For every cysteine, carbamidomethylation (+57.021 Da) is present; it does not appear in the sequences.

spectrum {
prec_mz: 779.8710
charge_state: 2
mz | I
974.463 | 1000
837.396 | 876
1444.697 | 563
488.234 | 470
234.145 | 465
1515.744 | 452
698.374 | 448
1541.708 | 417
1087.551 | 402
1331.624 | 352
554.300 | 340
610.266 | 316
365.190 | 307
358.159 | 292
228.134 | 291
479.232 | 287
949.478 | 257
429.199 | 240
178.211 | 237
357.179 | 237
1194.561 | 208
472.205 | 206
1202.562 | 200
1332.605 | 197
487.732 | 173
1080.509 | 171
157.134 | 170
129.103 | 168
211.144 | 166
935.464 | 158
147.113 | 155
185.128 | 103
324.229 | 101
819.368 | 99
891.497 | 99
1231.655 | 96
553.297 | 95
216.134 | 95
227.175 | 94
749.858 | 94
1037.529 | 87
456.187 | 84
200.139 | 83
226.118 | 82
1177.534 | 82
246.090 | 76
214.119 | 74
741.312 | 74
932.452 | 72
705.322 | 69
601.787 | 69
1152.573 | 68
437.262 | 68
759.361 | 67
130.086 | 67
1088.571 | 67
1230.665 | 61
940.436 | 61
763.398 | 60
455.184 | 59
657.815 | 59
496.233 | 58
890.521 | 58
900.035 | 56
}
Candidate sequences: {"[Carbamyl]-AIEDIHNLMNMSK": "possible, 40%", "other": "possible, 60%"}
Neutral mass: 1557.727 Da
Labelled peaks: 129.103: y1-H2O+, 130.086: y1-NH3+, 147.113: y1+, 200.139: a2+, 216.134: y2-H2O+, 228.134: b2+, 234.145: y2+, 246.090: MN internal, 357.179: b3+, 358.159: IED internal, 365.190: y3+, 472.205: b4+, 479.232: y4+, 487.732: y8++, 496.233: HNLM internal, 601.787: y10++, 610.266: y5+, 819.368: b7-NH3+, 837.396: y7+, 932.452: b8-NH3+, 949.478: b8+, 974.463: y8+, 1080.509: b9+, 1087.551: y9+, 1177.534: b10-NH3+, 1194.561: b10+, 1202.562: y10+, 1331.624: y11+, 1444.697: y12+

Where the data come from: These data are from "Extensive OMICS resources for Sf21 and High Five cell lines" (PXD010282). Organisms in this study: Spodoptera frugiperda and Trichoplusia ni. The sample: strain: High Five; material: cells; extract: tryptic peptides, high pH reversed-phase prefractionated; method: MaxQuant Andromeda peak list, HCD FTMS. For digestion, trypsin was used. Multiply charged fragments may be listed at their singly charged m/z, since the data were charge-deconvoluted.